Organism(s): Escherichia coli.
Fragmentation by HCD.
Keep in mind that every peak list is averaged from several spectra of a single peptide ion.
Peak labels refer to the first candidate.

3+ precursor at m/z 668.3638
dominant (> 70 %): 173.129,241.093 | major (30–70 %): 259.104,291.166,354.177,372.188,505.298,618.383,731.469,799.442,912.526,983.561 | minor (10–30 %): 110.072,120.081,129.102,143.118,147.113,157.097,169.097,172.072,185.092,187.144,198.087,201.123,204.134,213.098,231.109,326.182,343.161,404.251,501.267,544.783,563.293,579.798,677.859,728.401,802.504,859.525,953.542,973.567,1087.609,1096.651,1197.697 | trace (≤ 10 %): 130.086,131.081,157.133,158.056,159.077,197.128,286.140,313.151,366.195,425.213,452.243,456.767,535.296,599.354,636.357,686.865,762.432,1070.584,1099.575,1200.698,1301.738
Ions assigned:
147.113  y1
204.134  y2
291.166  y3
404.251  y4
505.298  y5
618.383  y6
731.469  y7
802.504  y8
859.525  y9
973.567  y10
1087.609  y11
1200.698  y12
1301.738  y13
259.104  b3
372.188  b4
129.102  y1-H2O
130.086  y1-NH3
1070.584  y11-NH3
241.093  b3-H2O
354.177  b4-H2O
425.213  b5-H2O
231.109  a3
131.081  internal GT-CO
159.077  internal GT
172.072  internal NG
173.129  internal LS-CO
201.123  internal LS
ID: GGT[Carbamyl]LAGTTTLNNGAILTLSGK
ID confidence: 0.99
PTMs: carbamylation on T3; Calculated monoisotopic mass: 2002.0695 Da; Intensity explained: 60%; Source protein: Antigen 43 (flu, P39180); Residues: 445-465; Protein's organism: Escherichia coli